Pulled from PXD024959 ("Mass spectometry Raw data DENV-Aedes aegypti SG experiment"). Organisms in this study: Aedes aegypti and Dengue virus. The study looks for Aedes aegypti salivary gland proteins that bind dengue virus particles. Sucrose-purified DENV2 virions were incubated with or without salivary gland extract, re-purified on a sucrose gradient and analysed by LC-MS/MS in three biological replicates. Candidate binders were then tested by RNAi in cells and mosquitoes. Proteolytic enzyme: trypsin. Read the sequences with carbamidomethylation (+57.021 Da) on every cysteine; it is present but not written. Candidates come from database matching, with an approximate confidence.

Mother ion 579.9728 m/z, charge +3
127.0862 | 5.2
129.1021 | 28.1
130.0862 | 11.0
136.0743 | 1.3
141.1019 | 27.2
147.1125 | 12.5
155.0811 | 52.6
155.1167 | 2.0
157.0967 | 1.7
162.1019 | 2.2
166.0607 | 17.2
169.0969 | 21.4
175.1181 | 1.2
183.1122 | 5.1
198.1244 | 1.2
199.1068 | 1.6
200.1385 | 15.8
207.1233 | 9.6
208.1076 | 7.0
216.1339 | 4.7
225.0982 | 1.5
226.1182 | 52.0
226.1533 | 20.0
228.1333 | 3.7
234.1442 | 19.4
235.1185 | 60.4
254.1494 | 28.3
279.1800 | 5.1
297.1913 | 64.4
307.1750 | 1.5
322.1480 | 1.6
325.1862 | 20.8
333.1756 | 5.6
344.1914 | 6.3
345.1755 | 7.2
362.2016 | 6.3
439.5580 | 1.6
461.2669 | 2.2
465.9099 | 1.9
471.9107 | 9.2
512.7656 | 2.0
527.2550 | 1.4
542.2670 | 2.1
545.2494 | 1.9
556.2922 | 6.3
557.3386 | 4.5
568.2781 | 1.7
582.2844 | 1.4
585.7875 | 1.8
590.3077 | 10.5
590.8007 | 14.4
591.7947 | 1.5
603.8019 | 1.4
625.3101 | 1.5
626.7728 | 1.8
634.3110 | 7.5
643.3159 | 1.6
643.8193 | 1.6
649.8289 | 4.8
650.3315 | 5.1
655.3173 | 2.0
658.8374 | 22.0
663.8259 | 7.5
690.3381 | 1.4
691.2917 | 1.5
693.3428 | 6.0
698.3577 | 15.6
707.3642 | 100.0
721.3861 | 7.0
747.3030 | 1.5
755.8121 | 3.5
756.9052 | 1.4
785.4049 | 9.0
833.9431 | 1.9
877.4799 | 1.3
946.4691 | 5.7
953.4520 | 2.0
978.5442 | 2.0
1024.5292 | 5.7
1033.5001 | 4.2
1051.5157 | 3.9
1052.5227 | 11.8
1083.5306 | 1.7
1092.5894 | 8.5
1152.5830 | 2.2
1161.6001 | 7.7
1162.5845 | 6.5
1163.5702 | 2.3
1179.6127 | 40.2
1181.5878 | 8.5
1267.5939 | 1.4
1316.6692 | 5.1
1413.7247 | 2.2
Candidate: APGVPHSNTRPYVQSK (prob. 99%)
Formula: C76H120N24O23 | Calculated mass: 1736.8958 Da | Precursor mass error: +0.4 ppm | Cleavages seen: 14 of 15 | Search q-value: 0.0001 | Protein: Large ribosomal subunit protein eL18 (RpL18, Q1HR62) | Residues: 156-171 | Neutral mass: 1736.897 Da | Order taken from the database: P11-Y12
Peak labels:
147.1125 → y1
234.1442 → y2
362.2016 → y3
461.2669 → y4
721.3861 → y6
877.4799 → y7
978.5442 → y8
1092.5894 → y9
1179.6127 → y10
590.3077 → y10 2+
1316.6692 → y11
658.8374 → y11 2+
1413.7247 → y12
707.3642 → y12 2+
756.9052 → y13 2+
785.4049 → y14 2+
833.9431 → y15 2+
556.2922 → y15 3+
169.0969 → b2
226.1182 → b3
325.1862 → b4
129.1021 → y1-H2O
130.0862 → y1-NH3
216.1339 → y2-H2O
344.1914 → y3-H2O
345.1755 → y3-NH3
1161.6001 → y10-H2O
1162.5845 → y10-NH3
649.8289 → y11-H2O 2+
650.3315 → y11-NH3 2+
698.3577 → y12-H2O 2+
208.1076 → b3-H2O
307.1750 → b4-H2O
141.1019 → a2
198.1244 → a3
297.1913 → a4
127.0862 → int. PG-CO
155.0811 → int. PG
157.0967 → int. GV
200.1385 → int. VQ-CO
207.1233 → int. PH-CO
225.0982 → int. HS
228.1333 → int. VQ
235.1185 → int. PH
254.1494 → int. PGV
322.1480 → int. PHS
693.3428 → int. PHSNTR
136.0743 → immonium Y